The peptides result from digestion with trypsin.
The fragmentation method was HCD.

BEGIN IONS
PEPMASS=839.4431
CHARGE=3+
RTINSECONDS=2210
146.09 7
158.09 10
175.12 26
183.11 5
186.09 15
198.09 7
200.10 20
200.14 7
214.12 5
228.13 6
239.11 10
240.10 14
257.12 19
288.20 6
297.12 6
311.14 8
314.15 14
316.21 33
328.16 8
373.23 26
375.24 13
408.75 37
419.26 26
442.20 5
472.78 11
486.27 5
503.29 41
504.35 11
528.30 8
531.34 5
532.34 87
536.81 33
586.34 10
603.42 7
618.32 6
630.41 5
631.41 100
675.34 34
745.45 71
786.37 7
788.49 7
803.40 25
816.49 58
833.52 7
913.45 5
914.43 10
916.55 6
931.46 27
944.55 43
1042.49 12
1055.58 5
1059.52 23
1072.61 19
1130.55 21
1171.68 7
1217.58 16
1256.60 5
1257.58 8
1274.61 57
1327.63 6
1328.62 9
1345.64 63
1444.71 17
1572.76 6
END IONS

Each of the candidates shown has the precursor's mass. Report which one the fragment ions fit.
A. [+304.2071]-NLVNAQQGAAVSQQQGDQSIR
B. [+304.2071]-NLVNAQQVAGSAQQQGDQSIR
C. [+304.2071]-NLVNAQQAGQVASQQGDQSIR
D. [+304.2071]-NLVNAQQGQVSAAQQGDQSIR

[+304.2071]-NLVNAQQVAGSAQQQGDQSIR, labeled B. Tally of matched b and y ions: 18 for A, 23 for B, 17 for C and 17 for D.

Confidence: near certain, 99%
Marked peaks: {"y1 +R": 175.12, "y2 +I": 288.20, "y3 +S": 375.24, "y4 +Q": 503.29, "y5 +D": 618.32, "y6 +G": 675.34, "y7 +Q": 803.40, "y8 +Q": 931.46, "y9 +Q": 1059.52, "y10 +A": 1130.55, "y11 +S": 1217.58, "y12 +G": 1274.61, "y13 +A": 1345.64, "y14 +V": 1444.71, "y15 +Q": 1572.76, "b1 +[+304.2071]-N": 419.26, "b2 +L": 532.34, "b3 +V": 631.41, "b4 +N": 745.45, "b5 +A": 816.49, "b6 +Q": 944.55, "b7 +Q": 1072.61, "b8 +V": 1171.68, "y1-NH3": 158.09, "y4-NH3": 486.27, "y7-NH3": 786.37, "y8-H2O": 913.45, "y8-NH3": 914.43, "y9-NH3": 1042.49, "y12-H2O": 1256.60, "y12-NH3": 1257.58, "y13-H2O": 1327.63, "y13-NH3": 1328.62, "b7-NH3": 1055.58, "a2": 504.35, "a3": 603.42, "a5": 788.49, "a6": 916.55, "internal NA": 186.09, "internal AQ": 200.10, "internal QV-CO": 200.14, "internal VN": 214.12, "internal QV": 228.13, "internal QQ": 257.12, "internal NAQ": 314.15, "internal AQQ": 328.16, "internal NAQQ": 442.20}